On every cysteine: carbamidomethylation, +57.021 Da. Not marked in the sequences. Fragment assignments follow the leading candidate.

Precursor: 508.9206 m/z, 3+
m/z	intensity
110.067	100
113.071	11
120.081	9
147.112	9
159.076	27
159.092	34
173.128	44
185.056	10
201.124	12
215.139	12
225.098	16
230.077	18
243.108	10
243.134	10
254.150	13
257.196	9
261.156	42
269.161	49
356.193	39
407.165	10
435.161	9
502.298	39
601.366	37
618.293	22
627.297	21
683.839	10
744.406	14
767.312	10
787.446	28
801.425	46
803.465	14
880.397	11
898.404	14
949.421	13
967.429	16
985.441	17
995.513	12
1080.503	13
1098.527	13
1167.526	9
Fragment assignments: 269.161 y2 +HL; 356.193 y3 +S; 744.406 y7; 801.425 y8 +G; 995.513 y10 +GH; 627.297 y12(2+) +EE; 683.839 y13(2+) +I; 159.076 b2 +AS; 618.293 y12-H2O(2+); 254.150 b3-H2O; 120.081 immonium F
Top hit: ASIEEGHGGAFISHL
Reliability: 99%
Mods: none; Chemical formula: C67H101N19O22; Mass error: +2.0 ppm; Share of listed intensity explained: 31%; Backbone bonds with an ion: 7 of 14; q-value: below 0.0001; Source protein: Short chain dehydrogenase (SMACR_01191, A0A8S8ZXZ9); Taxon: Sordaria macrospora; Peptide ends: one end was not made by the enzyme; Order not shown by the fragments: A1-S2, G6-H7, G9-I12, H14-L15

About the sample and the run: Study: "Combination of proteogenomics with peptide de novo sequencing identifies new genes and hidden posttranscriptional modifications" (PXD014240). The origin of the sample is Sordaria macrospora. Recorded for this sample: strain: R19027 (wild type); genotype: wild type; genome: PRJNA391581; material: mycelium; time: 7 days; medium: BMM liquid medium; method: trypsin digestion, pH 8. Proteolysis: trypsin.